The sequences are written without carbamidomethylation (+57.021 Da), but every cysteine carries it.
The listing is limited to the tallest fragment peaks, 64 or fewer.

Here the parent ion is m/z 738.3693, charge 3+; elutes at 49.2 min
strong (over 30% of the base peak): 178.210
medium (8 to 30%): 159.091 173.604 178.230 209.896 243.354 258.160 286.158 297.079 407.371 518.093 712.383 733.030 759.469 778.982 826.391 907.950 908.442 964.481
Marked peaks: 826.391 [y13++]; 907.950 [y14++]; 964.481 [y15++]; 286.158 [b2]; 258.160 [a2]; 159.091 [imm. W]
Ranked matches:
1. WVIYNDHK[GG]VCASERPPK	uncertain
2. WVIYNDHKVCASERPPK[GG]	outside chance
The site of the modification is ambiguous.

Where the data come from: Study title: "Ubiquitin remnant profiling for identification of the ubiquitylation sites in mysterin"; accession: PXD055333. The sample under study is from Homo sapiens. Conditions of this sample: strain: HEK293T; material: cells; genotype: mysterin wild type overexpression; extract: K-ε-GG ubiquitin remnant peptide enrichment. The protease used was trypsin. Peptides were fragmented with HCD and the spectra were recorded on Orbitrap Fusion Lumos.